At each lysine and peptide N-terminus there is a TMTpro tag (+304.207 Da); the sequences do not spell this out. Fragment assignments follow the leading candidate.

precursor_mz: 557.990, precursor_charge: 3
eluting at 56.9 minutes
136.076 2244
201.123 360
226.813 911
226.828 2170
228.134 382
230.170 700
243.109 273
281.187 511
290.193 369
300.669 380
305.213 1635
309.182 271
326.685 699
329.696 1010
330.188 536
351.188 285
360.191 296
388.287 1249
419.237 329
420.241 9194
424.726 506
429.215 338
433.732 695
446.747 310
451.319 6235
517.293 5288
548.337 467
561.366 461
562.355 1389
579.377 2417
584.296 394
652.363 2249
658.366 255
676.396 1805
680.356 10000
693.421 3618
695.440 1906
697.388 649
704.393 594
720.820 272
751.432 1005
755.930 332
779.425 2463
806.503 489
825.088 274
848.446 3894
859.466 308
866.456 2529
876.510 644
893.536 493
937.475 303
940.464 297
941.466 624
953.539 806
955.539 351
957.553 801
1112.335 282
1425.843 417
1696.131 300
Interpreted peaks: {"451.319": "y1 +K", "579.377": "y2 +Q", "290.193": "y2++", "693.421": "y3 +N", "806.503": "y4 +I", "893.536": "y5 +S", "420.241": "b1 +D", "517.293": "b2 +P", "680.356": "b3 +Y", "779.425": "b4 +V", "866.456": "b5 +S", "561.366": "y2-H2O", "562.355": "y2-NH3", "676.396": "y3-NH3", "876.510": "y5-NH3", "848.446": "b5-H2O", "652.363": "a3", "751.432": "a4", "201.123": "SI internal", "228.134": "IN internal", "243.109": "NQ internal", "360.191": "PYV internal", "136.076": "Y immonium", "305.213": "whole tag"}
First choice: DPYVSINQK
P(correct): 99%
Alternatives: nothing close
Chemical formula: C63[13C]14H124N14[15N]4O22 | Theoretical neutral mass: 1670.9489 Da | Share of listed intensity explained: 74% | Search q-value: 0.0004 | Protein: PLD phosphodiesterase domain-containing protein (Bd1257, Q6MNJ6) | Position in protein: 310-318 | Observed mass: 1670.948 Da | Order not fixed by the main ion series: none

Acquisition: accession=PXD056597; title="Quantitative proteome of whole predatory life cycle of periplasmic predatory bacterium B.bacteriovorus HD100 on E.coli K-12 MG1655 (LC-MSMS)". Species: Bdellovibrio bacteriovorus HD100. Recorded for this sample: strain: HD100 and K-12 MG1655; material: cell pellet; genotype: wild type; medium: Ca/HEPES buffer. Proteolysis was carried out with trypsin. Spectra from Orbitrap Fusion Lumos.